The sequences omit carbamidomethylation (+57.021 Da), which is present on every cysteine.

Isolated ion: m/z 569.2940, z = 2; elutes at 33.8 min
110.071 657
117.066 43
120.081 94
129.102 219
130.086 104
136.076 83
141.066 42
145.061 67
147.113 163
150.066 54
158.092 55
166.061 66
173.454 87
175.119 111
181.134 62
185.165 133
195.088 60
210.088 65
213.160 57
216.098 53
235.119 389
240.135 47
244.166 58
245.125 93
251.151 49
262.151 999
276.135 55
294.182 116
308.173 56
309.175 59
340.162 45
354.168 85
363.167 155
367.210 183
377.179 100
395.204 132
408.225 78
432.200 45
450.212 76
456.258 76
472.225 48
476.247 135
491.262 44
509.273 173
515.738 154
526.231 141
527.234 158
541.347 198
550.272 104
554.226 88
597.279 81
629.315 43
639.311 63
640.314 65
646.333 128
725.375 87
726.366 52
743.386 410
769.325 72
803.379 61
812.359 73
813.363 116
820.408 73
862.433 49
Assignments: y1 147.113; y2 294.182; y3 408.225; y4 509.273; y5 646.333; y6 743.386; b2 145.061; b4 395.204; b6 629.315; y1-H2O 129.102; y1-NH3 130.086; y4-H2O 491.262; y6-H2O 725.375; y7-H2O 862.433; b3-H2O 240.135; a2 117.066; a4 367.210; internal TNF 363.167; internal PHTN 450.212; internal PHTNF 597.279; immonium H 110.071; immonium F 120.081
Candidate: GSIHPHTNFK (very high, 99%)
Modified residues: none
Chemical formula: C51H76N16O14
Theoretical neutral mass: 1136.5727 Da
Mass error: +0.7 ppm
Matched intensity: 40%
Bonds covered: 7 of 9
Taxon: Fusobacterium nucleatum
Precursor neutral mass: 1136.573 Da
Residues whose order the peaks leave open: G1-S2, I3-H4

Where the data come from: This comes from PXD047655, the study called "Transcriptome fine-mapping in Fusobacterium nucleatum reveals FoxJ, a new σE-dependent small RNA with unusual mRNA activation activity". Sampled organism(s): Fusobacterium nucleatum subsp. nucleatum ATCC 23726. Sample details: strain: ATCC 23726; material: cells; genome: NZ_CP028109.1. The peptides result from digestion with trypsin. Mass spectrometer Orbitrap Fusion, fragmentation HCD.